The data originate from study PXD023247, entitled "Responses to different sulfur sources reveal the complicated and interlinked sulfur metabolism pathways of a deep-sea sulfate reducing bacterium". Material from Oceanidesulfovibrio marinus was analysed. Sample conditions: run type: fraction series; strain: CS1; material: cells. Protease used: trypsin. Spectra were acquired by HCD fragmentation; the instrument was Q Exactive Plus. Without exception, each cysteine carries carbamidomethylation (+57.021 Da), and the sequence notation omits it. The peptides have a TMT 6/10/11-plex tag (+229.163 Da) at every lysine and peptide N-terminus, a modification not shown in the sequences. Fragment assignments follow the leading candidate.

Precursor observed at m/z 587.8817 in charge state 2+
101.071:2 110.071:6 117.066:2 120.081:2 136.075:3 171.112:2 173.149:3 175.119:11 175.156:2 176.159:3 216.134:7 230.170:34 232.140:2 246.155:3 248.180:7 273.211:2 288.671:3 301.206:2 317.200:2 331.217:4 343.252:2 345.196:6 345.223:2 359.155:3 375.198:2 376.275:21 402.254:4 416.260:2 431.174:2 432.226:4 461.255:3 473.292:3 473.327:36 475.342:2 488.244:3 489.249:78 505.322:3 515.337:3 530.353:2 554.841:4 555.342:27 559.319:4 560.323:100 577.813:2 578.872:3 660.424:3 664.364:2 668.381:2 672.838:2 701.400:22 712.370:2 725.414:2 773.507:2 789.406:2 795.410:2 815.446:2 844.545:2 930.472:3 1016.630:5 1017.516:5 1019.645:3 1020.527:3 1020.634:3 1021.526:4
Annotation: y1 376.275, y2 475.342, y4 660.424, y5 773.507, y6 844.545, b1 331.217, b2 402.254, b3 515.337, p-H2O^2 578.872, cleaved tag 230.170
Peptide: TALANVK 90%
Formula: C47[13C]8H97N11[15N]2O14 | Theoretical neutral mass: 1173.7487 Da | Cleavages seen: 5 of 6 | Residues the ladder does not order: A4-N5